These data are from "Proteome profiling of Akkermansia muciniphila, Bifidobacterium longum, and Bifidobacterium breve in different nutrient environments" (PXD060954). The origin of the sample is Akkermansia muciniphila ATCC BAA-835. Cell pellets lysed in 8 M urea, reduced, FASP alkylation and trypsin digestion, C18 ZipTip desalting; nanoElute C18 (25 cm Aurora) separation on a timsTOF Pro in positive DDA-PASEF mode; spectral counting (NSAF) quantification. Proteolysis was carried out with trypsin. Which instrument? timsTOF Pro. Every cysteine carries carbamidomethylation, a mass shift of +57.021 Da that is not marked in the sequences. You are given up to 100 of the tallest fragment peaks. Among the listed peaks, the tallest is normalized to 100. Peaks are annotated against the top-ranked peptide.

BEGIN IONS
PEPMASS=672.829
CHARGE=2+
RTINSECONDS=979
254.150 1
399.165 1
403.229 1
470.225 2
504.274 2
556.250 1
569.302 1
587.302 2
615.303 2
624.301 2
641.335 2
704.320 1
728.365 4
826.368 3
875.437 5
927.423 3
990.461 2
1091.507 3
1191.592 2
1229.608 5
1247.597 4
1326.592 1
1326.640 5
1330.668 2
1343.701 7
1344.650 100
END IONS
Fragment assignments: 403.229 [y3] | 504.274 [y4] | 641.335 [y5] | 728.365 [y6] | 875.437 [y7] | 990.461 [y8] | 1091.507 [y9] | 1247.597 [y11] | 624.301 [y11++] | 254.150 [b3] | 470.225 [b5] | 704.320 [b7] | 615.303 [y11-H2O++] | 1344.650 [parent]
Best match: PGVTDFSHTLDR (99%)
Mods: none
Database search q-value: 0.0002
Organism: Akkermansia muciniphila
Observed mass: 1343.643 Da
Termini: one end was not made by the enzyme